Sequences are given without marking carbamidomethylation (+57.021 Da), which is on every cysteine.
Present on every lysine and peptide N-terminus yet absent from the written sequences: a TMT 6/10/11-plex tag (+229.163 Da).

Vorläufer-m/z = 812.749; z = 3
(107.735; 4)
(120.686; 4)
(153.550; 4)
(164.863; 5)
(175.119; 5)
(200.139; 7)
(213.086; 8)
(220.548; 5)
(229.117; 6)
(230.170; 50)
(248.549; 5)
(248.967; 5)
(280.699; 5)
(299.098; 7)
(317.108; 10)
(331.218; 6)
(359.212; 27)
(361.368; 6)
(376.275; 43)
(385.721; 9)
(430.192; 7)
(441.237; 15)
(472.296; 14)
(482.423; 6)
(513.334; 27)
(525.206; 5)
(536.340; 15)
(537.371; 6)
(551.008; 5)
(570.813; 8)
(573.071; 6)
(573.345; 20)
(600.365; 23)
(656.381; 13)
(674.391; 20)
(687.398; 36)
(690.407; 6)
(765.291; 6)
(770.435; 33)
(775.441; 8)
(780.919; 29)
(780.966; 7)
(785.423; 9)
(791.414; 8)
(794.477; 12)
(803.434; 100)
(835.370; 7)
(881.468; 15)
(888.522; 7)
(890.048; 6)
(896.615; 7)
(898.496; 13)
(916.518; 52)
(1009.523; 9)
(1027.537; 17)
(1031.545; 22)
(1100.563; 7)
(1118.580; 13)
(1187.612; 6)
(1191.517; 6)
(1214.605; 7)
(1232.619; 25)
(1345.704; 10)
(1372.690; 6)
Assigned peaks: 376.275: y1 +K | 513.334: y2 +H | 600.365: y3 +S | 687.398: y4 +S | 359.212: b1 +E | 472.296: b2 +L | 573.345: b3 +T | 674.391: b4 +T | 803.434: b5 +E | 916.518: b6 +I | 1031.545: b7 +D | 1118.580: b8 +S | 1232.619: b9 +N | 1345.704: b10 +I | 770.435: y5-CH4SO | 898.496: y6-CH4SO | 1027.537: y7-CH4SO | 656.381: b4-H2O | 785.423: b5-H2O | 1100.563: b8-H2O | 1214.605: b9-H2O | 331.218: a1 | 775.441: a5 | 888.522: a6 | 791.414: prec-CH4SO+++ | 229.117: ID internal | 299.098: DSN-H2O internal | 317.108: DSN internal | 430.192: IDSN internal | 230.170: whole tag
ID: ELTTEIDSNIEQM[Oxidation]SSHK
Assignment confidence: very high
PTMs: oxidation on M13 | Formula: C96[13C]8H172N24[15N]2O38S | Monoisotopic mass: 2435.2256 Da | Protein match: Keratin, type I cytoskeletal 10 (Krt10, P02535) | Position in protein: 344-360 | Protein's organism: Mus musculus | Neutral mass: 2435.225 Da | Stretches of unproven order: E11-M13

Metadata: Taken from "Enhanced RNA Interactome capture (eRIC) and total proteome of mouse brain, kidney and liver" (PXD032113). Organism of origin: Mus musculus. The protease used was trypsin. Tandem mass spectra were obtained on Orbitrap Fusion Lumos.